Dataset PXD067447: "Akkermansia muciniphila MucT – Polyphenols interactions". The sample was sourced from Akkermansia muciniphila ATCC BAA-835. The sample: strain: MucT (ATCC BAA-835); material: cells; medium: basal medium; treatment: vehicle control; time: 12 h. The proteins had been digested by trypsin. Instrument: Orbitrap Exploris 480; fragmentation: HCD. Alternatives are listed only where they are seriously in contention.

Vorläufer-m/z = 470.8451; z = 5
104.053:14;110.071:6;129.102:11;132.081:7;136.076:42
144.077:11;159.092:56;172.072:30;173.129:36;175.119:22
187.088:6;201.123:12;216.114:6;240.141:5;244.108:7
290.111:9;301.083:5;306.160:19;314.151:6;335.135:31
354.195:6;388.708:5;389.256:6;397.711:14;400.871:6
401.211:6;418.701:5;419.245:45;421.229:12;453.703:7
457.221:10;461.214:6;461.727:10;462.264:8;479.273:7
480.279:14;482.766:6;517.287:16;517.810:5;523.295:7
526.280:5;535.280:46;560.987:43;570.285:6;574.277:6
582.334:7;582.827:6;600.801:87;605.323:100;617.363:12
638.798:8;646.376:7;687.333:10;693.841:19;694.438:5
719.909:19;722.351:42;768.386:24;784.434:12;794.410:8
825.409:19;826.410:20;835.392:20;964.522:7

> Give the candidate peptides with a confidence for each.
KAHAALDSLGWMEVHFRPER, secure, 99%

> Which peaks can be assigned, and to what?
mz,ion
175.119,y1
401.211,y3
421.229,y6++
535.280,y8++
600.801,y9++
400.871,y9+++
693.841,y10++
722.351,y11++
479.273,b5
240.141,b5++
354.195,b7++
794.410,b8
397.711,b8++
964.522,b10
482.766,b10++
526.280,y8-H2O++
388.708,b8-H2O++
104.053,immonium M
110.071,immonium H
159.092,immonium W
Further peaks fit a co-eluting peptide: NGYWLMR, 2+, precursor 470.23. Ions: b2 172.072, y2 306.160, b3 335.135, y3 419.245, y4 605.323, y5 768.386, y6 825.409